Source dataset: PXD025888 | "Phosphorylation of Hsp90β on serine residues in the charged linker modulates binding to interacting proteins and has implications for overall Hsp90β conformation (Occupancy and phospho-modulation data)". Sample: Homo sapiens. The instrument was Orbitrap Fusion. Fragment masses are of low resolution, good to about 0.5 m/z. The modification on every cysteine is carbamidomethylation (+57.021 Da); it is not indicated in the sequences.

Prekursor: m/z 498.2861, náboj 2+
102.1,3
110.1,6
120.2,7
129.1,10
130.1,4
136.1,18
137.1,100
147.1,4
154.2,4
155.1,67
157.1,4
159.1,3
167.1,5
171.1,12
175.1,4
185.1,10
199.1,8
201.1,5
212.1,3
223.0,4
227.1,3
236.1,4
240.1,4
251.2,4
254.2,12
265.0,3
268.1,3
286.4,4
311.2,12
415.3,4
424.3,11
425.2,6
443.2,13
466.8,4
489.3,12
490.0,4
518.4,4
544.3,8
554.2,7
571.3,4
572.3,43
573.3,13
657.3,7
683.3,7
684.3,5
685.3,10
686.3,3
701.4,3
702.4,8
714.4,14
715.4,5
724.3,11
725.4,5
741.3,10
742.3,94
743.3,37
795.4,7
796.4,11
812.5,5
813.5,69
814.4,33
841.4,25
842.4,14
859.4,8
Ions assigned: 137.1 is y1-H2O, 742.3 is b6, 813.5 is a7, 155.1 is y1, 572.3 is b4, 743.3 is b6 iso1, 841.4 is b7, 842.4 is b7 iso1, 714.4 is a6, 573.3 is b4 iso1, 443.2 is b3, 254.2 is y2, 311.2 is y3, 489.3 is precursor-H2O 2+, 724.3 is b6-H2O, 424.3 is y4, 685.3 is b5, 544.3 is a4, 120.2 is immonium F, 657.3 is a5, 554.2 is b4-H2O, 812.5 is y7-NH3, 236.1 is y2-H2O, 686.3 is b5 iso1
Top candidate: R[Label:13C(6)15N(4)]FEELGVK[Label:13C(6)15N(2)] (almost certain)
PTMs: a heavy SILAC label on R1 and a heavy SILAC label on K8; Monoisotopic mass: 994.5566 Da; Precursor mass error: +1.0 ppm; Matched intensity: 70%; Taxon: Homo sapiens; Stretches of unproven order: R1-E3